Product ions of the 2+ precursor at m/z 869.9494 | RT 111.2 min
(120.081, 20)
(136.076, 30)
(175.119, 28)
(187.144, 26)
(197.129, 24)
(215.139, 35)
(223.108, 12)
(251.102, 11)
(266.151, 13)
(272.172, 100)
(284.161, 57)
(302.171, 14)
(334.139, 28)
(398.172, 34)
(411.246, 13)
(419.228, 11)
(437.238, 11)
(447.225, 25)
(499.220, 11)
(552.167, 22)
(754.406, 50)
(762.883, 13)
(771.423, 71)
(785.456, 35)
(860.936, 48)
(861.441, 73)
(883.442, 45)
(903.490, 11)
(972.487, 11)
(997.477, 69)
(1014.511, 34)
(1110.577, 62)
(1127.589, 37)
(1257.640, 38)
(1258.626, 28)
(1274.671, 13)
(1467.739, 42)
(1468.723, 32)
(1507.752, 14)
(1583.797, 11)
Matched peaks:
175.119: y_1 +R
272.172: y_2 +P
771.423: y_7
1014.511: y_9 +NE
1127.589: y_10 +L
1274.671: y_11 +F
762.883: y_13^2 +SY
215.139: b_2 +IT
302.171: b_3 +S
1467.739: b_13
411.246: y_3-17
883.442: y_8-17
997.477: y_9-17
1110.577: y_10-17
1257.640: y_11-17
197.129: b_2-18
284.161: b_3-18
447.225: b_4-18
187.144: a_2
860.936: precursor-18^2
861.441: precursor-17^2
223.108: int(SY-28)
251.102: int(SY)
398.172: int(SYF)
499.220: int(TSYF)
120.081: F immonium
136.076: Y immonium
Leading candidate: ITSYFLNEGSQARPR (99%)
Bonds covered: 8 of 14 | Source protein: Ribonuclease H2 subunit A (RNASEH2A, O75792) | Taxon: Homo sapiens | Observed mass: 1737.884 Da | Order not shown by the fragments: I1-T2, N7-E8, G9-R13

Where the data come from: The sample originates from Homo sapiens. Sample details: strain: HEK293T; material: cells; method: Q Exactive, data-dependent MS/MS. The digest was prepared with trypsin. The technique used to fragment the peptides was HCD.